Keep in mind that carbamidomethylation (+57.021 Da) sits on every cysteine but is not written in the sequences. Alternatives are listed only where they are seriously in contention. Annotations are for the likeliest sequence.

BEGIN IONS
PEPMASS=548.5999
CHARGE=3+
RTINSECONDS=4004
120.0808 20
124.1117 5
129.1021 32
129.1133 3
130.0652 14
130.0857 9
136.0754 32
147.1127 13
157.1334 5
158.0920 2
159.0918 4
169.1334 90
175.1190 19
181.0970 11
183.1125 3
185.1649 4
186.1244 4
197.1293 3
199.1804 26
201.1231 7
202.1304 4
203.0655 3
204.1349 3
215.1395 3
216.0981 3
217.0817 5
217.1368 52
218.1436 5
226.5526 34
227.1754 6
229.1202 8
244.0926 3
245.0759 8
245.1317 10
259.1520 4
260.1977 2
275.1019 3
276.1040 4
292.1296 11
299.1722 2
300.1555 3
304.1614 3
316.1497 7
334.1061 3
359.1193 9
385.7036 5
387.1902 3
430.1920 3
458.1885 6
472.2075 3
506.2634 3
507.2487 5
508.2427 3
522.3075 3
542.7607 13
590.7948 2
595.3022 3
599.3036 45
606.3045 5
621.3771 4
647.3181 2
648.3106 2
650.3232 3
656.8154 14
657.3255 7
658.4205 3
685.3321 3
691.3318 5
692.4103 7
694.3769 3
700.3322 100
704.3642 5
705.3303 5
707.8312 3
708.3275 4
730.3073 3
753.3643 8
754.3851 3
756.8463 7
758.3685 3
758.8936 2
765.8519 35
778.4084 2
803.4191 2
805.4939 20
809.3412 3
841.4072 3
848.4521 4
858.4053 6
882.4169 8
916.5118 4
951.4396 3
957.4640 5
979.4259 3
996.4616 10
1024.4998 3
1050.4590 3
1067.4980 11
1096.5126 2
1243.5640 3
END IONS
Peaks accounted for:
mz,ion
175.1190,y(1)
304.1614,y(2)
385.7036,y(5)^2
507.2487,y(7)^2
542.7607,y(8)^2
599.3036,y(9)^2
656.8154,y(10)^2
700.3322,y(11)^2
765.8519,y(12)^2
245.1317,b(2)
158.0920,y(1)-NH3
606.3045,y(4)-NH3
753.3643,y(5)-NH3
882.4169,y(6)-NH3
996.4616,y(7)-NH3
1067.4980,y(8)-NH3
590.7948,y(9)-NH3^2
648.3106,y(10)-NH3^2
691.3318,y(11)-H2O^2
756.8463,y(12)-H2O^2
217.1368,a(2)
201.1231,internal DL-CO
203.0655,internal SD
216.0981,internal NE-CO
229.1202,internal DL
244.0926,internal NE
299.1722,internal LAN
300.1555,internal DLA
316.1497,internal SDL
334.1061,internal MSD
387.1902,internal SDLA
120.0808,Imm-F
129.1133,Imm-R
136.0754,Imm-Y
Candidate: LMSDLANEFYRER, probability 99%
PTMs: none
Chemical formula: C71H110N20O23S
Theoretical neutral mass: 1642.7773 Da
Intensity explained: 49%
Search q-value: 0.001
From protein: Alcohol dehydrogenase, class IV (Ferpe_1132, H9UCJ0)
Location: 220-232
Taxon: Fervidobacterium pennivorans
Observed mass: 1642.778 Da

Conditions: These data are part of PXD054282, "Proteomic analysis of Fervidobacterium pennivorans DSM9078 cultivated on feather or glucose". This one is from Fervidobacterium pennivorans DSM 9078. Digest: trypsin. Recorded on Orbitrap Exploris 480.